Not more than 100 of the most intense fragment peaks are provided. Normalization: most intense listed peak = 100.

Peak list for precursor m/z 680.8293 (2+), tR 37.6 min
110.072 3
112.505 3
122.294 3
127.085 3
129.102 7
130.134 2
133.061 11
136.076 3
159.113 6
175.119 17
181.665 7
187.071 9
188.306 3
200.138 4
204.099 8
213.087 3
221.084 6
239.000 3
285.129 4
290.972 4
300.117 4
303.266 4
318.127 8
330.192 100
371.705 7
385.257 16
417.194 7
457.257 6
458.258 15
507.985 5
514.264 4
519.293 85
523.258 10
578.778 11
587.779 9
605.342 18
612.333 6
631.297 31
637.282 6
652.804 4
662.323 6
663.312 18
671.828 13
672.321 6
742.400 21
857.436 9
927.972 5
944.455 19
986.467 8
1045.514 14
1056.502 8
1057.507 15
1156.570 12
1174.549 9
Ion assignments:
175.119: y1
385.257: y3
605.342: y5
742.400: y6
371.705: y6++
857.436: y7
944.455: y8
1045.514: y9
523.258: y9++
1174.549: y10
587.779: y10++
631.297: y11++
417.194: b4
578.778: y10-H2O++
159.113: a2
671.828: parent-H2O++
672.321: parent-NH3++
110.072: imm H
136.076: imm Y
Putative peptide: VSETSDHGYPIR
P(correct): 99%
Alternative assignments: -
Mods: none
Formula: C58H89N17O21
Mass error: +1.6 ppm
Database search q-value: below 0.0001
Observed mass: 1359.644 Da

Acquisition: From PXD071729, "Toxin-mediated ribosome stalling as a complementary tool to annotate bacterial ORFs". The biological source of the sample is Mycobacterium tuberculosis H37Rv. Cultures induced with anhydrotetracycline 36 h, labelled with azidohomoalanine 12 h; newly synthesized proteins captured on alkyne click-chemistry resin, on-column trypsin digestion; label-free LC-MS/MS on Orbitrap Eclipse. The digestion used trypsin. Note that the instrument was Orbitrap Eclipse.